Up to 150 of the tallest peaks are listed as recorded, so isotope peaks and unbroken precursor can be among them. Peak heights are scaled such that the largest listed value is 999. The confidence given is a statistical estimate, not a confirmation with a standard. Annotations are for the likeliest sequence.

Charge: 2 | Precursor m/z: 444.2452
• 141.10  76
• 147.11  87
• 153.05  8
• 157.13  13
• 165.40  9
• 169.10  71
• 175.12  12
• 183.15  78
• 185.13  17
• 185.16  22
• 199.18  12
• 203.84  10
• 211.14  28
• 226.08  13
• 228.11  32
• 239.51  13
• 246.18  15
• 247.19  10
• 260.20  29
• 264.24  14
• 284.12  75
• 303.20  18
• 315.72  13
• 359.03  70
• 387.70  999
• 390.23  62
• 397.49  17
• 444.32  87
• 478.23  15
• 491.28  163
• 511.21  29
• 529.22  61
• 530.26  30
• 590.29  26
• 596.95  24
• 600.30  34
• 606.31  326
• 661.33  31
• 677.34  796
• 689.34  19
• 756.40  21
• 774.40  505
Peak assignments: internal PA-CO (141.10), y1 (147.11), internal PA (169.10), a2 (183.15), b2 (211.14), y2 (246.18), internal PAD (284.12), y3 (303.20), y8++ (387.70), y4 (390.23), y5 (491.28), internal PADTSG (529.22), y6 (606.31), y7 (677.34), y8 (774.40)
Candidates, best first:
* LPADTSGVK, 0.99
Modified residues: none | Elemental formula: C38H66N10O14 | Monoisotopic mass: 886.4760 Da | Precursor error: -0.2 ppm | Intensity explained: 84% | Bonds covered: 8 of 8 | Protein: (thale cress) hypothetical protein (At3g52220, A0A384L4L6) | Residues: 158-166 | Residues whose order the peaks leave open: none

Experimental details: Sample organism: Arabidopsis thaliana. The proteins were cleaved with trypsin.